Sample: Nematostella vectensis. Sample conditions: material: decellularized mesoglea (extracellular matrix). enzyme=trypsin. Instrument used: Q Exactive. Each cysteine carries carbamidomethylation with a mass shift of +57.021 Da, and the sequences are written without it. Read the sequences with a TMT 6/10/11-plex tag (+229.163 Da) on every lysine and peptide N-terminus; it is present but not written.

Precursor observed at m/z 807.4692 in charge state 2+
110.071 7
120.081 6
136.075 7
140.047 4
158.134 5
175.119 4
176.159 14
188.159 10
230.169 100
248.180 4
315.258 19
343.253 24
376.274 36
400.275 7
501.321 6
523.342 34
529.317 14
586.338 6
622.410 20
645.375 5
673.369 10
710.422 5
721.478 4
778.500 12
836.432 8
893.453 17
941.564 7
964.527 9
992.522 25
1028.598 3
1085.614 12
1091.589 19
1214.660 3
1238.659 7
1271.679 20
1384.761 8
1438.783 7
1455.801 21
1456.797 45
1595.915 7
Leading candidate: IGEGSYGVVFK
How sure: 0.99
Mods: only the fixed ones; Calculated mass: 1612.9230 Da; Precursor mass error: +0.5 ppm; Intensity explained: 76%; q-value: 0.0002; Neutral mass: 1612.924 Da; Order not fixed by the main ion series: none
Peak annotations: Imm-F 120.081 | Imm-Y 136.075 | cleaved tag 230.169 | a1 315.258 | b1 343.253 | y1 376.274 | b2 400.275 | a3 501.321 | y2 523.342 | b3 529.317 | b4 586.338 | y3 622.410 | a5 645.375 | b5 673.369 | y4 721.478 | y5 778.500 | b6 836.432 | b7 893.453 | y6 941.564 | a8 964.527 | b8 992.522 | y7 1028.598 | y8 1085.614 | b9 1091.589 | y9 1214.660 | b10 1238.659 | y10 1271.679